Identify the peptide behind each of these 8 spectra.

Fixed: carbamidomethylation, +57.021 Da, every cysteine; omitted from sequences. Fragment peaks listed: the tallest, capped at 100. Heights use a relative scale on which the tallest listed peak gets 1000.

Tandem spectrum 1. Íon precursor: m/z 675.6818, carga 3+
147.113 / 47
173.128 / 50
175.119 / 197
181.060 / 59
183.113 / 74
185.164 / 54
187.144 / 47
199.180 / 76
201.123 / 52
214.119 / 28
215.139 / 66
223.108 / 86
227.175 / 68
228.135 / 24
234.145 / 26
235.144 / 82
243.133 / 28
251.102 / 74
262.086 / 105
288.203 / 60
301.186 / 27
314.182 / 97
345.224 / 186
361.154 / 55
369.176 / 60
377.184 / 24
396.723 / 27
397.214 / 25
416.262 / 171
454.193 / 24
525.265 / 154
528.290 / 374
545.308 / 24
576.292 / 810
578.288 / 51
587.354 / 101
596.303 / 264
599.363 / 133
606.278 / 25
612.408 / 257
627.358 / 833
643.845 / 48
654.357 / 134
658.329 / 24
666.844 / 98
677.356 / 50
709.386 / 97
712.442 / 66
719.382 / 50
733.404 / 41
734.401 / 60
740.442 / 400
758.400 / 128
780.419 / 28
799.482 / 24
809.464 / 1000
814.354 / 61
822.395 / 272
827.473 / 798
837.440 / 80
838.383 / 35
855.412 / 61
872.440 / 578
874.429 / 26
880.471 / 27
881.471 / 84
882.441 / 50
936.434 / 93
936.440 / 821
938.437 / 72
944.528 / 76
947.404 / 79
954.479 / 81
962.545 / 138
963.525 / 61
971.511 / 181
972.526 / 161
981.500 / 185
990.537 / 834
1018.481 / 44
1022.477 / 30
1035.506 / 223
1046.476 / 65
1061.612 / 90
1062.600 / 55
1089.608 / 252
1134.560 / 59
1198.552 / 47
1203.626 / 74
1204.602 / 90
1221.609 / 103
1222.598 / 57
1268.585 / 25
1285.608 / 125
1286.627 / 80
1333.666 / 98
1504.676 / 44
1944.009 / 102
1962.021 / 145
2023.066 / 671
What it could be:
* RIGSNVLSYVNM[+15.9949]VCAGLR (99%)
Modifications: oxidation on M12
Monoisotopic mass: 2024.0296 Da
Precursor neutral mass: 2024.024 Da
Peaks accounted for:
173.128: int(LS-CO)
175.119: y1
183.113: int(LS-H2O)
201.123: int(LS)
214.119: int(NV)
223.108: int(SY-CO)
251.102: int(SY)
262.086: int(NM[+15.9949])
288.203: y2
314.182: b6++
345.224: y3
361.154: int(VNM[+15.9949])
377.184: int(YVN)
416.262: y4
528.290: b5
545.308: b10++
576.292: y5
599.363: a6
627.358: b6
658.329: y6-NH3
666.844: b12-H2O++
712.442: a7
740.442: b7
758.400: y7-CH4SO
799.482: a8
809.464: b8-H2O
822.395: y7
827.473: b8
872.440: y8-CH4SO
936.440: y8
962.545: a9
971.511: y9-CH4SO
972.526: b9-H2O
990.537: b9
1018.481: y9-NH3
1035.506: y9
1061.612: a10
1089.608: b10
1221.609: y11-CH4SO
1268.585: y11-NH3
1285.608: y11
1333.666: b12-NH3

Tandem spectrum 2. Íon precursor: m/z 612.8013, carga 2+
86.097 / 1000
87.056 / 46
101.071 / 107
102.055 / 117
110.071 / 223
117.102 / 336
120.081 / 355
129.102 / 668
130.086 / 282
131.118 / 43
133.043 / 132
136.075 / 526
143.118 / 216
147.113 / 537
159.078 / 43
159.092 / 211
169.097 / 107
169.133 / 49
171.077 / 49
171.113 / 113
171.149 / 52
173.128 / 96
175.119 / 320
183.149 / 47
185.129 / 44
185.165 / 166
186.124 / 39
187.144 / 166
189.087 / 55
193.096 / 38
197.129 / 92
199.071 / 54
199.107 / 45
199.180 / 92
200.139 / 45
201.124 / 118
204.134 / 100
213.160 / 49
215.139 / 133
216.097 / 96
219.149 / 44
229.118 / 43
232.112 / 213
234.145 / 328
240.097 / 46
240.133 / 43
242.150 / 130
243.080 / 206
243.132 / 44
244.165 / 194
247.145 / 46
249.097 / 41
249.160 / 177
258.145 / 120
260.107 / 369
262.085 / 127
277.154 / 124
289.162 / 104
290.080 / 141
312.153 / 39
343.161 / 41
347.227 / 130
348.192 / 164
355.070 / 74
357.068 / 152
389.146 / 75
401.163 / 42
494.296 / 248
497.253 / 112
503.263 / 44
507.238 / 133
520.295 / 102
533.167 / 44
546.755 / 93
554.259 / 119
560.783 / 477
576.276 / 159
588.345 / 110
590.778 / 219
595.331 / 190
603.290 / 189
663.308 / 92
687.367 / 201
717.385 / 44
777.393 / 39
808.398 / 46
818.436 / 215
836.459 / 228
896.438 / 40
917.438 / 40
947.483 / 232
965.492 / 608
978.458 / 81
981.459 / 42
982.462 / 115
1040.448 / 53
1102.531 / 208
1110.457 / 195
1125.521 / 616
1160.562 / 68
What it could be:
* VCENEVFLSK (99%)
Modifications: only the fixed ones
Monoisotopic mass: 1223.5856 Da
Precursor neutral mass: 1223.588 Da
Peaks accounted for:
86.097: imm. L/I
87.056: imm. N
102.055: imm. E
120.081: imm. F
129.102: y1-H2O
130.086: y1-NH3
133.043: imm. C(cam)
147.113: y1
232.112: a2
234.145: y2
260.107: b2
343.161: int(NEV)
347.227: y3
348.192: int(FLS)
389.146: b3
494.296: y4
533.167: int(CENE)
554.259: y9-H2O++
818.436: y7-H2O
836.459: y7
947.483: y8-H2O
965.492: y8
1125.521: y9

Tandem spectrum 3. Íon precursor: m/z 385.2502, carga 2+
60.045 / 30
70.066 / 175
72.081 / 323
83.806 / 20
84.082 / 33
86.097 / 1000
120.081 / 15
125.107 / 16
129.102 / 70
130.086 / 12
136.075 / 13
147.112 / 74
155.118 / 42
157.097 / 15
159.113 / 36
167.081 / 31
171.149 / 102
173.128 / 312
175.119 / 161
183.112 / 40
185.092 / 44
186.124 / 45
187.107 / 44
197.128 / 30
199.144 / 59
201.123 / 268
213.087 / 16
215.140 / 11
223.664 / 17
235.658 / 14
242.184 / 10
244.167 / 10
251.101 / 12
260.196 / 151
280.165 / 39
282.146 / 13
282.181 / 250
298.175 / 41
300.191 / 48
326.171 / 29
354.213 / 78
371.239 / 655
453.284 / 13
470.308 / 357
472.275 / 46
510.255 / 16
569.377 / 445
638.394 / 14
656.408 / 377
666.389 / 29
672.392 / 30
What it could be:
* LSVVPVR (99%)
Modifications: none
Monoisotopic mass: 768.4858 Da
Precursor neutral mass: 768.486 Da
Peaks accounted for:
60.045: imm. S
70.066: imm. P
72.081: imm. V
86.097: imm. L/I
159.113: int(SV-CO)
171.149: int(VV-CO)
173.128: a2
175.119: y1
183.112: b2-H2O
187.107: int(SV)
197.128: int(VP)
199.144: int(VV)
201.123: b2
235.658: y4++
282.181: b3-H2O
300.191: b3
354.213: y3-NH3
371.239: y3
453.284: y4-NH3
470.308: y4
569.377: y5
638.394: y6-H2O
656.408: y6

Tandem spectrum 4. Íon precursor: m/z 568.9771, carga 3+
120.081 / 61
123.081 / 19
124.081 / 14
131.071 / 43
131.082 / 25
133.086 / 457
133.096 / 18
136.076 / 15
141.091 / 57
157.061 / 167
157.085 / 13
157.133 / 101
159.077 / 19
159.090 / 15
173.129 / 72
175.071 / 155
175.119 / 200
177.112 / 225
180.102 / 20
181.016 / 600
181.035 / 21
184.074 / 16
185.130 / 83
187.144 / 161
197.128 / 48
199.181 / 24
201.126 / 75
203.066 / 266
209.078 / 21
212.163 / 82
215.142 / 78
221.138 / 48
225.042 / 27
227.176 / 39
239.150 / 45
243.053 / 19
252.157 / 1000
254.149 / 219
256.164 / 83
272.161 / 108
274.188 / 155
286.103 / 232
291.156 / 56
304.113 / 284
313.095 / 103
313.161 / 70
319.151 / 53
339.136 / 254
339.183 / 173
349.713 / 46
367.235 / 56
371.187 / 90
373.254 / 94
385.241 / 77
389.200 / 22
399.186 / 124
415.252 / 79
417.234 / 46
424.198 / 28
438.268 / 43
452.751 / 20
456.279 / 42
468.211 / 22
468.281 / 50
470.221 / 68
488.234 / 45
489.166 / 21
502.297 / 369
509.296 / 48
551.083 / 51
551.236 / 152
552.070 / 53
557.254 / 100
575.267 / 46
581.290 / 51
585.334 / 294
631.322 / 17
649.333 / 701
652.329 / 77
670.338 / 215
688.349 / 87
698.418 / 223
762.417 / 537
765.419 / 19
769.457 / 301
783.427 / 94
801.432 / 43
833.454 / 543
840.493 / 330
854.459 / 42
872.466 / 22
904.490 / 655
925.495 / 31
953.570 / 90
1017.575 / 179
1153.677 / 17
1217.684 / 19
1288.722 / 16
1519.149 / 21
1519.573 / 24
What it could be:
* SDTIASLLAALM[+15.9949]EVVR (99%)
Modifications: oxidation on M12
Monoisotopic mass: 1703.9128 Da
Precursor neutral mass: 1703.909 Da
Peaks accounted for:
131.082: int(AS-CO)
159.077: int(AS)
175.071: a2
175.119: y1
199.181: int(LL-CO)
203.066: b2
227.176: int(LL)
254.149: int(IAS-H2O)
256.164: int(LAA)
272.161: int(IAS)
274.188: y2
286.103: b3-H2O
304.113: b3
373.254: y3
385.241: int(IASL)
399.186: b4-H2O
417.234: y7++
452.751: y8++
470.221: b5-H2O
488.234: b5
502.297: y4
509.296: y9++
557.254: b6-H2O
575.267: b6
585.334: y5-CH4SO
631.322: y5-H2O
649.333: y5
670.338: b7-H2O
688.349: b7
698.418: y6-CH4SO
762.417: y6
769.457: y7-CH4SO
783.427: b8-H2O
801.432: b8
833.454: y7
840.493: y8-CH4SO
854.459: b9-H2O
872.466: b9
904.490: y8
925.495: b10-H2O
953.570: y9-CH4SO
1017.575: y9
1217.684: y11
1288.722: y12

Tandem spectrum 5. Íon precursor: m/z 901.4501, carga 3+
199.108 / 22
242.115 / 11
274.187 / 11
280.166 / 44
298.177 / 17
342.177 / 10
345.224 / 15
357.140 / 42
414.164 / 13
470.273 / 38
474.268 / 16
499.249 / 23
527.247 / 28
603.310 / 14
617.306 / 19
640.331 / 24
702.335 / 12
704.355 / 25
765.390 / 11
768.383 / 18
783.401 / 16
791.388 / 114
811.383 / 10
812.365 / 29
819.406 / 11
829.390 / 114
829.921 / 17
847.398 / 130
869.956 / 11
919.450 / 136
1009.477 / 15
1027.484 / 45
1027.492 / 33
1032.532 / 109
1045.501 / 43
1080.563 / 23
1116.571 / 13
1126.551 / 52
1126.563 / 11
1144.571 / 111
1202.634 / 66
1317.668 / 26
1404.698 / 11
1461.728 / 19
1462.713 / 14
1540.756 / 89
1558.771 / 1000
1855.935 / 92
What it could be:
* ETM[+15.9949]KNAGVPTVPGSDGLLQSTEEAVR (99%)
Modifications: oxidation on M3
Monoisotopic mass: 2701.3229 Da
Precursor neutral mass: 2701.328 Da
Peaks accounted for:
199.108: int(PT)
242.115: int(PGS)
274.187: y2
280.166: int(VPT-H2O)
298.177: int(VPT)
342.177: int(NAGV)
345.224: y3
357.140: int(PGSD)
414.164: int(PGSDG)
474.268: y4
527.247: int(PGSDGL)
603.310: y5
704.355: y6
783.401: b8-CH4SO
791.388: y7
819.406: a8
829.390: b8-H2O
847.398: b8
919.450: y8
1027.484: b10-H2O
1032.532: y9
1045.501: b10
1080.563: b11-CH4SO
1116.571: a11
1126.551: b11-H2O
1144.571: b11
1202.634: y11
1317.668: y12
1404.698: y13
1461.728: y14
1540.756: y15-H2O
1558.771: y15
1855.935: y18

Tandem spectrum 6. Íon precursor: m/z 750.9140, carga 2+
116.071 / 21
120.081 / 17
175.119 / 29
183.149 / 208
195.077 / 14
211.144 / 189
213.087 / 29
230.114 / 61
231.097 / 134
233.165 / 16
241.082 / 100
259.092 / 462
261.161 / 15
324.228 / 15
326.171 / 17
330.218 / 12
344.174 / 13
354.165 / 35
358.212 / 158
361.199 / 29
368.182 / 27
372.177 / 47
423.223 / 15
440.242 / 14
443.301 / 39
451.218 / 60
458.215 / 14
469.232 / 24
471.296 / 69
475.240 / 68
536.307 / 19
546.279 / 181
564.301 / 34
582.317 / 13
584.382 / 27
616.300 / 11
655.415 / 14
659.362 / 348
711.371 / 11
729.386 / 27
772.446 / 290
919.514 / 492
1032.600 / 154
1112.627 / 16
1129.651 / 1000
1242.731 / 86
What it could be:
* EELPLFILANWR (99%)
Modifications: none
Monoisotopic mass: 1499.8136 Da
Precursor neutral mass: 1499.813 Da
Peaks accounted for:
120.081: imm. F
175.119: y1
183.149: int(LP-CO)
211.144: int(LP)
231.097: a2
233.165: int(LF-CO)
241.082: b2-H2O
259.092: b2
261.161: int(LF)
324.228: int(LPL)
344.174: y2-NH3
354.165: b3-H2O
358.212: int(PLF)
361.199: y2
372.177: b3
451.218: b4-H2O
458.215: y3-NH3
469.232: b4
471.296: int(LPLF)
475.240: y3
546.279: y4
564.301: b5-H2O
582.317: b5
584.382: int(PLFIL)
655.415: int(PLFILA)
659.362: y5
711.371: b6-H2O
729.386: b6
772.446: y6
919.514: y7
1032.600: y8
1112.627: y9-NH3
1129.651: y9
1242.731: y10

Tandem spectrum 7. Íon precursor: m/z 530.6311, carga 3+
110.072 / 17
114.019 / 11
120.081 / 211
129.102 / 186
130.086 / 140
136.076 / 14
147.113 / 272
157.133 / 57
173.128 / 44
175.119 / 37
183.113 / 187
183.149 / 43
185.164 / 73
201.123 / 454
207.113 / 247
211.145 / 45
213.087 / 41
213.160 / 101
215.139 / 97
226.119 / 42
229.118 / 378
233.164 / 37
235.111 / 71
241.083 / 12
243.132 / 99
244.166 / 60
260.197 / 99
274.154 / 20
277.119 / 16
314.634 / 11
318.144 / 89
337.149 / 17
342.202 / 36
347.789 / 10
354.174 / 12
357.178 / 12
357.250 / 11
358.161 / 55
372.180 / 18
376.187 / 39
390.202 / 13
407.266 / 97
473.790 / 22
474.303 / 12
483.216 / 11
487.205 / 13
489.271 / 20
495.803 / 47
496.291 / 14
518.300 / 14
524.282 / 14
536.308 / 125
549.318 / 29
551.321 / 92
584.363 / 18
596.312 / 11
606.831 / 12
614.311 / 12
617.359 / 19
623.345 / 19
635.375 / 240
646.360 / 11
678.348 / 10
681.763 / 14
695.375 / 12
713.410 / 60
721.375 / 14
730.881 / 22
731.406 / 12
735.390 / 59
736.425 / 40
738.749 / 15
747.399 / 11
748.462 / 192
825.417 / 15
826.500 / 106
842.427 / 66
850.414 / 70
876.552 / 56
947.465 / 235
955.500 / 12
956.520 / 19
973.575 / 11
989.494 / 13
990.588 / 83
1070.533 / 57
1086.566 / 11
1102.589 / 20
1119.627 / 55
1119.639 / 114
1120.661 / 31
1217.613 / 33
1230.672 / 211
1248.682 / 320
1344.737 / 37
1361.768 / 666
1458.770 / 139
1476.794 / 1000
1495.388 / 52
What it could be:
* LDLEENKIVEFIK (99%)
Modifications: none
Monoisotopic mass: 1588.8712 Da
Precursor neutral mass: 1588.871 Da
Peaks accounted for:
120.081: imm. F
129.102: y1-H2O
130.086: y1-NH3
147.113: y1
185.164: int(IV-CO)
201.123: a2
213.160: int(IV)
215.139: int(LE-CO)
229.118: b2
243.132: int(LE)
260.197: y2
277.119: int(EF)
342.202: b3
358.161: int(DLE)
376.187: int(VEF)
390.202: int(EFI)
407.266: y3
487.205: int(DLEE)
489.271: int(IVEF)
495.803: y8++
518.300: y4-H2O
536.308: y4
551.321: y9-H2O++
635.375: y5
748.462: y6
842.427: b7
876.552: y7
955.500: b8
973.575: y8-NH3
1119.639: y9
1230.672: y10-H2O
1248.682: y10
1344.737: y11-NH3
1361.768: y11
1458.770: y12-H2O
1476.794: y12

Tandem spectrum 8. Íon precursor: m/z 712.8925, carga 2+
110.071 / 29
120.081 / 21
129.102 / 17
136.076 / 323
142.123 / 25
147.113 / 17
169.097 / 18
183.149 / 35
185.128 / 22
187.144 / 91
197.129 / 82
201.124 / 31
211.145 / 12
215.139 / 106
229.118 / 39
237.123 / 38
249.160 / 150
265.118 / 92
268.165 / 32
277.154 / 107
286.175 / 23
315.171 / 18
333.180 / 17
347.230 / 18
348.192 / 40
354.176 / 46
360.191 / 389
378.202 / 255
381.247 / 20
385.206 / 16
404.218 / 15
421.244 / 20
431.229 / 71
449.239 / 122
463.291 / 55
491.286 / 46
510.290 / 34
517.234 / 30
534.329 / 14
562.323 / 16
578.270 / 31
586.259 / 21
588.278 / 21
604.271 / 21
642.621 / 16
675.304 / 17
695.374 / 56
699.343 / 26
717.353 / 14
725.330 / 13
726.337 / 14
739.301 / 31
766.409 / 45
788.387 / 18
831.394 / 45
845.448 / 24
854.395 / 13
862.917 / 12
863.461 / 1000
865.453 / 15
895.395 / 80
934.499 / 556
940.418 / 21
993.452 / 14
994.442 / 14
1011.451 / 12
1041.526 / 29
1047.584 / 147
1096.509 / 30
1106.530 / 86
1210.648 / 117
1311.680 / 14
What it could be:
* ITYIAPAGQYSLK (99%)
Modifications: none
Monoisotopic mass: 1423.7711 Da
Precursor neutral mass: 1423.770 Da
Peaks accounted for:
129.102: y1-H2O
136.076: imm. Y
147.113: y1
169.097: int(AP)
185.128: int(IA)
187.144: a2
197.129: b2-H2O
201.124: int(SL)
215.139: b2
237.123: int(TY-CO)
249.160: int(YI-CO)
265.118: int(TY)
277.154: int(YI)
347.230: y3
348.192: y6++
354.176: int(PAGQ)
360.191: b3-H2O
378.202: b3
449.239: int(TYIA)
463.291: a4
491.286: b4
510.290: y4
534.329: a5
562.323: b5
604.271: int(PAGQYS)
695.374: y6
766.409: y7
845.448: y8-H2O
863.461: y8
934.499: y9
1047.584: y10
1210.648: y11

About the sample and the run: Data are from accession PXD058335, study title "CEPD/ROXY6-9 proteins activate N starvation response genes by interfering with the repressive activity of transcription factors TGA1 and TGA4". Material from Arabidopsis thaliana was analysed. The protein sample was treated with trypsin for digestion. Instrument of acquisition: Q Exactive HF. Multiply charged fragments may be listed at their singly charged m/z, since the data were charge-deconvoluted.